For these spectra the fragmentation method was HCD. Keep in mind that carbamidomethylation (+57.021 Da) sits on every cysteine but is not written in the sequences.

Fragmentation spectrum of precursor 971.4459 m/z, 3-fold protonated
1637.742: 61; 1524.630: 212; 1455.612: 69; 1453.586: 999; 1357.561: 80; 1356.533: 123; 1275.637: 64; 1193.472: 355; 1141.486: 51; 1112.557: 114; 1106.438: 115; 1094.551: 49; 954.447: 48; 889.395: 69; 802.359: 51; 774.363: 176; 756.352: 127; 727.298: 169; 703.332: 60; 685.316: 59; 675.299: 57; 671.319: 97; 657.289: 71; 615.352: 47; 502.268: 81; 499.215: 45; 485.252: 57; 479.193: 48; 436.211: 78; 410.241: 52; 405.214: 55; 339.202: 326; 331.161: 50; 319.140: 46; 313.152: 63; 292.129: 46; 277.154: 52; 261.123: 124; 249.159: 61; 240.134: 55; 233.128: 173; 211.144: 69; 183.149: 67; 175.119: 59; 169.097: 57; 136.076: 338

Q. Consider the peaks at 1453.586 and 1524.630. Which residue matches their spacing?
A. The gap is 71.044, which matches alanine (A), residue mass 71.037.

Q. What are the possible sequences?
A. VSATASDAAPLQYLAPYSGCSMGEYFR
Match probability: 99%

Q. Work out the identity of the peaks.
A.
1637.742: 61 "?"; 1524.630: 212 "y13"; 1455.612: 69 "?"; 1453.586: 999 "y12"; 1357.561: 80 "?"; 1356.533: 123 "y11"; 1275.637: 64 "b13"; 1193.472: 355 "y10"; 1141.486: 51 "?"; 1112.557: 114 "b12"; 1106.438: 115 "y9"; 1094.551: 49 "b12-H2O"; 954.447: 48 "?"; 889.395: 69 "y7"; 802.359: 51 "y6"; 774.363: 176 "b9"; 756.352: 127 "b9-H2O"; 727.298: 169 "y12++"; 703.332: 60 "b8"; 685.316: 59 "b8-H2O"; 675.299: 57 "?"; 671.319: 97 "y5"; 657.289: 71 "?"; 615.352: 47 "internal PLQYL"; 502.268: 81 "internal PLQY"; 499.215: 45 "?"; 485.252: 57 "y3"; 479.193: 48 "?"; 436.211: 78 "?"; 410.241: 52 "internal APLQ"; 405.214: 55 "internal LQY"; 339.202: 326 "internal PLQ"; 331.161: 50 "internal SATA"; 319.140: 46 "?"; 313.152: 63 "?"; 292.129: 46 "internal QY"; 277.154: 52 "internal YL"; 261.123: 124 "internal PY"; 249.159: 61 "internal YL-CO"; 240.134: 55 "b3-H2O"; 233.128: 173 "internal PY-CO"; 211.144: 69 "internal PL"; 183.149: 67 "internal PL-CO"; 175.119: 59 "y1"; 169.097: 57 "b2-H2O"; 136.076: 338 "immonium Y"

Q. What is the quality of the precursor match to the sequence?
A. From the calculated m/z, 971.4458, an error of +0.1 ppm follows.

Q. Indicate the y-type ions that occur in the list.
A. y1, y3, y5, y6, y7, y9, y10, y11, y12 and y13.